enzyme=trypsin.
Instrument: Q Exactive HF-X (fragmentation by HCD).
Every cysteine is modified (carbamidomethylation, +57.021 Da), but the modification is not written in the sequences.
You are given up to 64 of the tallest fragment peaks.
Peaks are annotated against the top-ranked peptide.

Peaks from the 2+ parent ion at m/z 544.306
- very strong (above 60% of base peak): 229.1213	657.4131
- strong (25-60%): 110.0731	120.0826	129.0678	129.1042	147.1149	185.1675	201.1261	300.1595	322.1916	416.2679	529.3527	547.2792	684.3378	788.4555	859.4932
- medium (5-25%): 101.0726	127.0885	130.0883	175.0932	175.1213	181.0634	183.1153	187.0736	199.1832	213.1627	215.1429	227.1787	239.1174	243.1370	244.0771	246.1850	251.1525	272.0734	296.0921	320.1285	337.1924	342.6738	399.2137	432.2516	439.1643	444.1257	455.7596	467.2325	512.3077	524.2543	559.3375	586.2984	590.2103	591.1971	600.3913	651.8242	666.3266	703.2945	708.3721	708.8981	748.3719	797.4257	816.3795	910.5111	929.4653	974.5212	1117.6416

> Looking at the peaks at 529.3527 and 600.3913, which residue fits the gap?
Difference 71.0386, in line with alanine (A) (residue mass 71.0371).

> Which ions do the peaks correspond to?
657.4131 [y7] | 229.1213 [b2] | 300.1595 [b3] | 201.1261 [a2] | 859.4932 [y9] | 788.4555 [y8] | 416.2679 [y4] | 529.3527 [y5] | 974.5212 [y10] | 175.1213 [y1] | 600.3913 [y6]

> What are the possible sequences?
LDAMGAIGIAR
Conf.: high

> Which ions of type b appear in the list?
b2 and b3.

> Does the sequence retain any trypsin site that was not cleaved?
None were missed.

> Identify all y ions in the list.
y1, y4, y5, y6, y7, y8, y9 and y10.